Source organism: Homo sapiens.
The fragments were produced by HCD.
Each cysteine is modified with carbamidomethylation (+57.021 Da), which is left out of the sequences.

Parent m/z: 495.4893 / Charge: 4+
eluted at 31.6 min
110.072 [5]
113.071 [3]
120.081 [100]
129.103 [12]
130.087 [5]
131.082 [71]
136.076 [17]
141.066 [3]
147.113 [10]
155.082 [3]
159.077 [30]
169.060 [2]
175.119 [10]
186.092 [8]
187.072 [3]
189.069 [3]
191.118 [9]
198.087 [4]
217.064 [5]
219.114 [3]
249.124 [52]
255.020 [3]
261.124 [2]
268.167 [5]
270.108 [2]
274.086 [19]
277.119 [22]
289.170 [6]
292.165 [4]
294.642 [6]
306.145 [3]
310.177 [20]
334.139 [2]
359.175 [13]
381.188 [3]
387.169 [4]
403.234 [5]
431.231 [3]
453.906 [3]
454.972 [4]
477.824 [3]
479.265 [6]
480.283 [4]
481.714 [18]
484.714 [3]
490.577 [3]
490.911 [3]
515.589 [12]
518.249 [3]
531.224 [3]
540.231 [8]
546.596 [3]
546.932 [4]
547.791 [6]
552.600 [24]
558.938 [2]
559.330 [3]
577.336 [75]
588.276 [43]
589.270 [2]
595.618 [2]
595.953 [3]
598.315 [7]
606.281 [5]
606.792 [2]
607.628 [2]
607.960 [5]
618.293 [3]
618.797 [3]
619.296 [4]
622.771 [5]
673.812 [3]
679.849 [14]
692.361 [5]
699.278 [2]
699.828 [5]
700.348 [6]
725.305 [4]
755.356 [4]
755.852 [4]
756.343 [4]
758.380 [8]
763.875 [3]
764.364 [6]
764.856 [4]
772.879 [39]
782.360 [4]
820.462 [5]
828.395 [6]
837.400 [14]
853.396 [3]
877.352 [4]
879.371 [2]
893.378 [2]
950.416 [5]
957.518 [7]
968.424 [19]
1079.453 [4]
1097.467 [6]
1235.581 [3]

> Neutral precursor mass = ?
In daltons, 1977.928, from (m/z − 1.00728) × 4.

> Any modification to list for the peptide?
Negative.

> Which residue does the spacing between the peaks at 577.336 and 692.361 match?
The gap comes to 115.025. The residue that fits is aspartate (D), residue mass 115.027.

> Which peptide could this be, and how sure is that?
SAFEGEYTHHKDPGIYK
Confidence: 0.99

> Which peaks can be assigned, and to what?
110.07 imm(H) | 120.08 imm(F) | 129.10 y1-H2O | 130.09 y1-NH3 | 131.08 a2 | 136.08 imm(Y) | 141.07 b2-H2O | 147.11 y1 | 155.08 internal PG | 159.08 b2 | 169.06 internal EG-H2O | 187.07 internal EG | 191.12 internal AF-CO | 219.11 internal AF | 249.12 internal FE-CO | 268.17 internal PGI | 270.11 internal DPG | 277.12 internal FE | 289.17 y5++ | 292.17 y2-H2O | 306.15 b3 | 310.18 y2 | 334.14 internal FEG | 381.19 internal HKD | 387.17 b10+++ | 431.23 internal PGIY | 479.27 y8++ | 480.28 y4 | 515.59 y13+++ | 518.25 internal HHKD | 531.22 internal EYTH | 547.79 y9++ | 577.34 y5 | 598.32 y10++ | 607.63 y15+++ | 679.85 y11++ | 692.36 y6 | 763.88 y13-H2O++ | 764.36 y13-NH3++ | 772.88 y13++ | 820.46 y7 | 828.40 y14-H2O++ | 837.40 y14++ | 957.52 y8

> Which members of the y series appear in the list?
y1, y2, y4, y5, y6, y7, y8, y9, y10, y11, y13, y14 and y15.

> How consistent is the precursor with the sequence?
Theoretical m/z = 495.4878, thus error = +3.0 ppm.

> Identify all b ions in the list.
b2, b3 and b10.